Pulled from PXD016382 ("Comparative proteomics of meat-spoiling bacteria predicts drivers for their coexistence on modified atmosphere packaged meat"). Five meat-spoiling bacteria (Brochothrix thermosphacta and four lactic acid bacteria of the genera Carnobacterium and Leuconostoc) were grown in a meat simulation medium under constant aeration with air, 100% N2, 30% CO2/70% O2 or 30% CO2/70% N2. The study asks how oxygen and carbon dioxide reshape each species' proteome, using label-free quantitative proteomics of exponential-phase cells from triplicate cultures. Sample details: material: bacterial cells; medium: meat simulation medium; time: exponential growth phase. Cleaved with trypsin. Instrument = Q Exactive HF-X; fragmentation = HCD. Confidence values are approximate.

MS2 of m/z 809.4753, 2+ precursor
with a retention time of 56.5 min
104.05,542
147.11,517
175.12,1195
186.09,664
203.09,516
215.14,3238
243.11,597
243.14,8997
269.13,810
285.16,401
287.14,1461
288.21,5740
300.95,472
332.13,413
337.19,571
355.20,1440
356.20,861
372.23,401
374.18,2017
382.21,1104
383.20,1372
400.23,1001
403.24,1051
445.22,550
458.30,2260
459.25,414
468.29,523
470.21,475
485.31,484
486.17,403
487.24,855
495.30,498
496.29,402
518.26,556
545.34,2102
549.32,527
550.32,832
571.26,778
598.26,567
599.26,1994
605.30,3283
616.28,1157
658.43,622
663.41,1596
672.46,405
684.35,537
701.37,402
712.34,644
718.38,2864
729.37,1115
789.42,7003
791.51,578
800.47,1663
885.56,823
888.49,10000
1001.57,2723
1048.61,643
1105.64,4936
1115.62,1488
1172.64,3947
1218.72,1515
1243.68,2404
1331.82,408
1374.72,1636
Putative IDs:
#1 QGTLIGYNLISPTIK (99%)
Modified residues: none; Error: +13.8 ppm; Matched intensity: 23%; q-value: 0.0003; From protein: FAD-dependent oxidoreductase (KII88_06195, A0AB35G018); Precursor neutral mass: 1616.936 Da; Stretches of unproven order: Q1-G2, N8-L9, P12-I14
Peak annotations:
147.11 → y1
186.09 → b2
269.13 → b3-H2O
287.14 → b3
372.23 → a4
382.21 → b4-H2O
383.20 → b4-NH3
400.23 → b4
458.30 → y4
495.30 → b5-H2O
496.29 → b5-NH3
545.34 → y5
658.43 → y6
800.47 → p-H2O 2+
885.56 → y8
1048.61 → y9
1105.64 → y10
1218.72 → y11
1331.82 → y12
Likely also present: IEMAGNIVALSDDIR (2+), giving y1 175.12, b2 243.14, y2 288.21, y3 403.24, b4 445.22, y4 518.26, y5 605.30, b6 616.28, y6 718.38, b7 729.37, y7 789.42, y8 888.49, y9 1001.57, y10 1115.62, y11 1172.64, y12 1243.68, y13 1374.72